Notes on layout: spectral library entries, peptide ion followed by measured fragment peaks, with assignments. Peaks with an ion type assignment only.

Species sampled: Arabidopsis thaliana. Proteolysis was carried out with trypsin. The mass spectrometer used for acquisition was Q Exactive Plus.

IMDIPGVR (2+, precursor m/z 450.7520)
70.066  5% "imm(P)"
72.081  2% "imm(V)"
86.097  100% "imm(L/I)"
104.053  11% "imm(M)"
158.092  1% "y1-NH3"
175.119  9% "y1"
214.634  1% "y4(2+)"
217.137  45% "a2"
245.131  8% "b2"
247.074  4% "internal MD"
271.177  1% "y5(2+)"
331.209  1% "y3"
360.158  15% "b3"
411.235  10% "y4-NH3"
428.261  37% "y4"
541.345  27% "y5"
656.372  44% "y6"
787.413  17% "y7"
Estimated confidence: confident

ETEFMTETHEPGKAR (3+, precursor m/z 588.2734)
175.119  17% "y1"
203.102  22% "a2"
213.087  40% "b2-H2O"
231.094  16% "b2"
239.114  10% "internal TH"
249.123  9% "internal EF-CO"
277.118  8% "internal EF"
342.129  25% "b3-H2O"
368.157  9% "internal ETH"
397.716  11% "y7(2+)"
448.240  26% "y8(2+)"
469.206  6% "internal TETH"
489.201  13% "b4-H2O"
503.757  9% "y9-H2O(2+)"
512.762  17% "y9(2+)"
528.324  100% "y5"
554.283  10% "y10-H2O(2+)"
563.286  73% "y10(2+)"
619.801  12% "y11-H2O(2+)"
628.806  65% "y11(2+)"
657.373  29% "y6"
693.337  6% "y12-H2O(2+)"
702.341  47% "y12(2+)"
757.856  12% "y13-H2O(2+)"
766.862  14% "y13(2+)"
794.425  24% "y7"
895.474  18% "y8"
1024.513  8% "y9"
1125.558  10% "y10"
Estimated confidence: confident